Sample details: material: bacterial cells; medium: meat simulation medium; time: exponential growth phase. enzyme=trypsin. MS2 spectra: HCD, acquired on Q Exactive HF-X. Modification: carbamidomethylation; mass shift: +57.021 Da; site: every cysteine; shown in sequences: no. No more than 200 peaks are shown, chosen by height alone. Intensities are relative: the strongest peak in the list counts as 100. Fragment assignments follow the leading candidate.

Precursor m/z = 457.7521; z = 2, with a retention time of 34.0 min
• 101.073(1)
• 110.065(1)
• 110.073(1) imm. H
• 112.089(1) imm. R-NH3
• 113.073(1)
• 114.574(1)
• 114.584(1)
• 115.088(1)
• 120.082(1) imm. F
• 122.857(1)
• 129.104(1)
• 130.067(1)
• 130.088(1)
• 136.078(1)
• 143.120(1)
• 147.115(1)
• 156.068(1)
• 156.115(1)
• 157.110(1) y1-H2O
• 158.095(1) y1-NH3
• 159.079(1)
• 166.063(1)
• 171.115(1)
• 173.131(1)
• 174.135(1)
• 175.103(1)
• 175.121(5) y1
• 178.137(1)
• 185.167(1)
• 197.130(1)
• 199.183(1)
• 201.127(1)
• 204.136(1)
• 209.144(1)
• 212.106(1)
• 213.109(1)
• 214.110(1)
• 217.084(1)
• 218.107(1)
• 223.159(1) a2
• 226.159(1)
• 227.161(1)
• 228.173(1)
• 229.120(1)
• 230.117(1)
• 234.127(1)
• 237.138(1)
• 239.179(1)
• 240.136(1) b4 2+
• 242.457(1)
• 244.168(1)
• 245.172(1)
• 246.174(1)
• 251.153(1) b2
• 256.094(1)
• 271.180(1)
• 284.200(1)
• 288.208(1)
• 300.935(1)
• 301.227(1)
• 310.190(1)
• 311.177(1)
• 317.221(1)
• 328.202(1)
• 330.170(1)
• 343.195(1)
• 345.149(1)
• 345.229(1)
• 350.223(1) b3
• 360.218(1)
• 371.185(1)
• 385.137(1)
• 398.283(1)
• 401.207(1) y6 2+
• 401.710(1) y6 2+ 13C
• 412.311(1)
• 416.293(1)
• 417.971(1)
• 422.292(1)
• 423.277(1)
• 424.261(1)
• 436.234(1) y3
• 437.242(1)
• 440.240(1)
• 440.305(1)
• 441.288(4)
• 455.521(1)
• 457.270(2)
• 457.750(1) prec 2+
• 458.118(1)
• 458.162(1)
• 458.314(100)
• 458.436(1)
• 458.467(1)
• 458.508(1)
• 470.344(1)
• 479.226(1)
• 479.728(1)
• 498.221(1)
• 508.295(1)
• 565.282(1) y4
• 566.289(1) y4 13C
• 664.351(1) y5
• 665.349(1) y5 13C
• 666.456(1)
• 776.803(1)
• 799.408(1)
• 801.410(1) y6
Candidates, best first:
  IHVEFNR 95%
Mods: none | Formula: C41H63N13O11 | Calculated monoisotopic mass: 913.4770 Da | Matched intensity: 9% | Bond coverage: 5 of 6 | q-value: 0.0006 | Species: Carnobacterium divergens | Residues whose order the peaks leave open: F5-N6